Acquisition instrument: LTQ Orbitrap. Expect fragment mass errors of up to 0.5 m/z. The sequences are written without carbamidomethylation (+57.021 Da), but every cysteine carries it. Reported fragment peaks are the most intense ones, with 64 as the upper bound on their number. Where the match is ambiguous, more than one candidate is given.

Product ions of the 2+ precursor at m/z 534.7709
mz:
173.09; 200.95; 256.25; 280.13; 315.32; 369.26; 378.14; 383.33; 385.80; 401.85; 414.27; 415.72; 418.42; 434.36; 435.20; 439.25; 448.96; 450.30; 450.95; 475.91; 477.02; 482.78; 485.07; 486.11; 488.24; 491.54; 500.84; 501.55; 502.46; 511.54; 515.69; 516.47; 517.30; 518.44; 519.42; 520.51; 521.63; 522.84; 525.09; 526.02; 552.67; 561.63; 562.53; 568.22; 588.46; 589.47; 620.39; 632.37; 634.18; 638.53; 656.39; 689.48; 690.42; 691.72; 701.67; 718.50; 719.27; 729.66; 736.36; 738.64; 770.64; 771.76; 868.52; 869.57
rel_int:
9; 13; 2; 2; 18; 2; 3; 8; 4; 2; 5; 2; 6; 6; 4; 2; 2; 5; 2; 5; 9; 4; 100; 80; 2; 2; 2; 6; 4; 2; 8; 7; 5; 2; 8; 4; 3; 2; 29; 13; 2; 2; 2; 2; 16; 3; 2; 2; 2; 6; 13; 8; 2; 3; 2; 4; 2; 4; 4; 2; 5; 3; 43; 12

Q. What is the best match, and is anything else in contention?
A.
1) TVS(ph)LSSVPAK	98%

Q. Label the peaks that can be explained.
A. a(2) at 173.09, y(3) at 315.32, b(4)-H3PO4 at 383.33, y(4) at 414.27, y(6) at 588.46, y(6) isotope at 589.47, b(7)-H3PO4 at 656.39, b(7)-H2O at 736.36, y(8)-H3PO4 at 770.64, y(8) at 868.52

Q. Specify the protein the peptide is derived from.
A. Protein IQ-DOMAIN 9 (IQD9, Q0WNP8), residues 234 to 243.

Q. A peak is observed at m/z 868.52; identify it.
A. The peak at m/z 868.52 belongs to y(8), i.e. the last 8 residues (SLSSVPAK), charge 1+.